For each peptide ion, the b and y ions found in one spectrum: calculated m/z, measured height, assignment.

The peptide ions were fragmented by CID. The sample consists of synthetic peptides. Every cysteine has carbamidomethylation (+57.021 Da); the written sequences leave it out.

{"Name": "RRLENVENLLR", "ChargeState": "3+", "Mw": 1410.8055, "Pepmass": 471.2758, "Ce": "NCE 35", "masses": [157.108, 175.119, 201.147, 213.650, 258.169, 278.172, 288.203, 313.210, 322.690, 335.193, 372.224, 384.727, 401.287, 426.294, 429.246, 449.249, 493.767, 506.270, 515.330, 550.309, 555.336, 562.812, 619.354, 628.359, 644.373, 669.379, 743.441, 768.448, 857.484, 986.527, 1011.533, 1099.611], "heights": [73, 500, 15, 44, 15, 220, 411, 73, 15, 264, 367, 485, 132, 103, 118, 323, 59, 779, 617, 44, 338, 896, 999, 500, 455, 29, 118, 103, 118, 15, 15, 29], "ann": ["b_2++", "y_1", "y_3++", "b_3++", "y_4++", "b_4++", "y_2", "b_2", "y_5++", "b_5++", "y_6++", "b_6++", "y_3", "b_3", "y_7++", "b_7++", "y_8++", "b_8++", "y_4", "y_9++", "b_4", "b_9++", "b_10++", "y_10++", "y_5", "b_5", "y_6", "b_6", "y_7", "y_8", "b_8", "y_9"]}

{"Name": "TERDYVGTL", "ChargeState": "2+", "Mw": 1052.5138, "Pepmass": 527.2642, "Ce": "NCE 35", "masses": [233.150, 290.171, 389.239, 461.717, 665.289, 764.357, 821.379, 823.431, 922.427], "heights": [130, 261, 87, 825, 217, 999, 261, 174, 304], "ann": ["y_2", "y_3", "y_4", "b_8++", "b_5", "b_6", "b_7", "y_7", "b_8"]}

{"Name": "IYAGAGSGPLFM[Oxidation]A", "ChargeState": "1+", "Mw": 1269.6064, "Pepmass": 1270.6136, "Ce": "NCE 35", "masses": [384.159, 497.243, 594.296, 651.317, 677.325, 738.349, 774.378, 795.371, 866.408, 887.462, 923.429, 994.466, 1034.531, 1157.530, 1181.566], "heights": [67, 13, 599, 613, 40, 200, 27, 613, 160, 386, 679, 893, 799, 93, 999], "ann": ["y_3", "y_4", "y_5", "y_6", "b_8", "y_7", "b_9", "y_8", "y_9", "b_10", "y_10", "y_11", "b_11", "y_12", "b_12"]}

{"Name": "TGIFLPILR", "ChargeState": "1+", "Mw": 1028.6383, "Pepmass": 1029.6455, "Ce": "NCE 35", "masses": [401.287, 419.229, 498.340, 532.313, 611.424, 629.366, 742.450, 758.492, 855.534, 871.576, 928.598], "heights": [777, 518, 851, 111, 962, 814, 407, 407, 444, 333, 999], "ann": ["y_3", "b_4", "y_4", "b_5", "y_5", "b_6", "b_7", "y_6", "b_8", "y_7", "y_8"]}

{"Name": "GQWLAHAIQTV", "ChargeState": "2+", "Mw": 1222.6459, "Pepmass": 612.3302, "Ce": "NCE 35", "masses": [186.087, 219.134, 347.193, 372.167, 439.238, 460.277, 485.251, 503.267, 519.790, 531.314, 553.791, 556.288, 583.819, 668.373, 693.347, 739.410, 764.384, 852.494, 877.468, 1005.526, 1038.573, 1106.574], "heights": [20, 200, 250, 50, 20, 20, 50, 170, 60, 100, 999, 60, 50, 60, 40, 80, 60, 60, 769, 589, 70, 20], "ann": ["b_2", "y_2", "y_3", "b_3", "b_8++", "y_4", "b_4", "b_9++", "y_9++", "y_5", "b_10++", "b_5", "y_10++", "y_6", "b_6", "y_7", "b_7", "y_8", "b_8", "b_9", "y_9", "b_10"]}

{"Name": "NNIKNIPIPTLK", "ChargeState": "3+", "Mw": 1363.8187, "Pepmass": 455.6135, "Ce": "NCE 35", "masses": [181.126, 229.093, 260.197, 334.721, 342.177, 349.203, 391.263, 397.730, 470.272, 512.332, 568.874, 571.381, 584.315, 625.895, 668.434, 697.399, 907.536], "heights": [10, 60, 20, 999, 40, 180, 20, 170, 10, 30, 60, 50, 190, 20, 649, 180, 10], "ann": ["y_3++", "b_2", "y_2", "y_6++", "b_3", "b_6++", "y_7++", "b_7++", "b_4", "y_9++", "y_10++", "y_5", "b_5", "y_11++", "y_6", "b_6", "b_8"]}

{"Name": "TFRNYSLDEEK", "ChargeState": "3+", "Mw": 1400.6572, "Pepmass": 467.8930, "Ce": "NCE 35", "masses": [147.113, 249.123, 260.616, 276.155, 317.158, 341.669, 360.674, 385.185, 405.198, 442.206, 499.241, 519.267, 520.225, 563.762, 577.278, 628.283, 633.309, 650.812, 682.331, 720.341, 769.363, 882.447, 883.404], "heights": [20, 70, 40, 160, 170, 200, 110, 300, 110, 220, 120, 100, 919, 110, 669, 40, 999, 230, 110, 390, 160, 20, 20], "ann": ["y_1", "b_2", "y_4++", "y_2", "y_5++", "b_5++", "y_6++", "b_6++", "y_3", "y_7++", "b_8++", "b_4", "y_4", "b_9++", "y_9++", "b_10++", "y_5", "y_10++", "b_5", "y_6", "b_6", "b_7", "y_7"]}

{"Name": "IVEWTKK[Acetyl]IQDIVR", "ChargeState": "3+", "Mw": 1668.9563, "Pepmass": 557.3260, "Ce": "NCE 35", "masses": [213.160, 274.187, 342.202, 387.271, 464.269, 502.298, 520.811, 521.324, 528.282, 571.848, 584.840, 630.357, 642.353, 664.888, 698.895, 729.409, 778.943, 927.530, 1040.614], "heights": [90, 10, 30, 20, 30, 70, 40, 50, 20, 70, 40, 130, 20, 180, 10, 999, 70, 30, 10], "ann": ["b_2", "y_2", "b_3", "y_3", "b_7++", "y_4", "b_8++", "y_8++", "b_4", "y_9++", "b_9++", "y_5", "b_10++", "y_10++", "b_11++", "y_11++", "y_12++", "b_7", "b_8"]}

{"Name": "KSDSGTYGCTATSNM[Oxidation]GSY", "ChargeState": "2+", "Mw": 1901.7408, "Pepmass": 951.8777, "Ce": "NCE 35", "masses": [331.161, 418.193, 473.170, 475.215, 576.262, 587.213, 674.245, 715.796, 739.326, 775.293, 789.314, 796.347, 817.825, 846.330, 861.341, 956.378, 1057.426, 1107.408, 1128.463, 1164.430, 1229.510, 1316.542, 1327.493, 1428.541, 1430.585, 1485.562, 1572.594, 1577.621, 1687.621], "heights": [30, 20, 100, 50, 180, 190, 300, 20, 619, 589, 360, 170, 60, 270, 480, 70, 410, 100, 999, 500, 689, 300, 220, 40, 210, 60, 40, 60, 20], "ann": ["b_3", "b_4", "y_4", "b_5", "b_6", "y_5", "y_6", "b_14++", "b_7", "y_7", "b_15++", "b_8", "b_16++", "y_8", "b_17++", "b_9", "b_10", "y_10", "b_11", "y_11", "b_12", "b_13", "y_12", "y_13", "b_14", "y_14", "y_15", "b_15", "y_16"]}

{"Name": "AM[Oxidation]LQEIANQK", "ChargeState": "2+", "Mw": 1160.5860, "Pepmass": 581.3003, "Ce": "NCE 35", "masses": [219.080, 275.171, 332.164, 389.214, 415.722, 460.251, 472.264, 545.782, 573.336, 589.265, 702.349, 773.386, 830.437, 887.429, 943.521, 1015.488], "heights": [320, 80, 180, 669, 20, 959, 80, 150, 450, 110, 979, 440, 539, 100, 999, 100], "ann": ["b_2", "y_2", "b_3", "y_3", "y_7++", "y_4", "y_8++", "y_9++", "y_5", "b_5", "b_6", "b_7", "y_7", "b_8", "y_8", "b_9"]}

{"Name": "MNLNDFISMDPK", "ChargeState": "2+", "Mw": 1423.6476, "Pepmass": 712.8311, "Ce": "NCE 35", "masses": [244.166, 246.091, 345.678, 359.175, 473.218, 490.233, 577.265, 588.245, 590.289, 647.311, 690.349, 735.313, 837.417, 848.397, 935.429, 952.444, 1066.487, 1179.571, 1181.497, 1278.549, 1293.614], "heights": [442, 164, 16, 459, 131, 115, 999, 180, 98, 229, 688, 65, 295, 295, 82, 393, 704, 573, 917, 98, 131], "ann": ["y_2", "b_2", "y_6++", "b_3", "b_4", "y_4", "y_5", "b_5", "y_10++", "y_11++", "y_6", "b_6", "y_7", "b_7", "b_8", "y_8", "y_9", "y_10", "b_10", "b_11", "y_11"]}

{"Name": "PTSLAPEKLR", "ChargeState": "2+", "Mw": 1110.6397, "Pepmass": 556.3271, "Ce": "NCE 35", "masses": [175.119, 199.108, 286.140, 288.203, 321.700, 357.219, 399.224, 412.729, 413.761, 416.298, 457.277, 469.271, 470.261, 507.801, 545.341, 642.393, 696.356, 713.430, 824.451, 826.515, 913.547, 937.535, 1014.594], "heights": [40, 40, 40, 30, 90, 80, 70, 10, 20, 90, 330, 50, 160, 280, 130, 999, 40, 500, 20, 120, 300, 40, 60], "ann": ["y_1", "b_2", "b_3", "y_2", "y_5++", "y_6++", "b_4", "b_8++", "y_7++", "y_3", "y_8++", "b_9++", "b_5", "y_9++", "y_4", "y_5", "b_7", "y_6", "b_8", "y_7", "y_8", "b_9", "y_9"]}

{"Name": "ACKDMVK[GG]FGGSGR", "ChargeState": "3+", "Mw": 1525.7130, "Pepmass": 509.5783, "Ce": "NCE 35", "masses": [175.119, 217.111, 232.140, 290.646, 303.622, 319.172, 353.157, 360.170, 376.194, 411.714, 433.215, 461.249, 474.225, 475.197, 526.769, 547.760, 576.270, 580.284, 584.282, 604.781, 606.237, 648.297, 676.808, 705.306, 728.345, 822.422, 921.490, 947.444], "heights": [20, 30, 90, 60, 10, 50, 20, 30, 280, 659, 999, 130, 699, 140, 70, 330, 130, 949, 80, 30, 150, 240, 40, 569, 50, 50, 10, 40], "ann": ["y_1", "y_5++", "y_2", "y_6++", "b_5++", "y_3", "b_6++", "b_3", "y_4", "y_7++", "y_5", "y_8++", "b_7++", "b_4", "y_9++", "b_8++", "b_9++", "y_6", "y_10++", "b_10++", "b_5", "b_11++", "b_12++", "b_6", "y_12++", "y_7", "y_8", "b_7"]}

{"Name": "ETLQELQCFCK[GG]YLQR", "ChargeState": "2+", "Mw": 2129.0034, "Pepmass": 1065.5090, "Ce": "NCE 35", "masses": [303.178, 416.262, 472.240, 564.785, 579.325, 601.283, 644.800, 708.829, 714.367, 765.371, 821.463, 829.893, 842.425, 857.882, 893.922, 950.464, 981.493, 1000.988, 1002.456, 1128.562, 1149.525, 1288.593, 1309.555, 1416.651, 1529.735, 1551.693, 1658.778, 1714.756, 1786.836, 1827.840, 1955.899], "heights": [40, 240, 40, 40, 519, 80, 20, 20, 100, 80, 440, 80, 80, 10, 110, 160, 599, 140, 110, 420, 50, 999, 40, 789, 370, 100, 160, 80, 20, 80, 90], "ann": ["y_2", "y_3", "b_4", "y_7++", "y_4", "b_5", "y_8++", "y_9++", "b_6", "y_10++", "y_5", "y_11++", "b_7", "b_12++", "y_12++", "y_13++", "y_6", "y_14++", "b_8", "y_7", "b_9", "y_8", "b_10", "y_9", "y_10", "b_11", "y_11", "b_12", "y_12", "b_13", "b_14"]}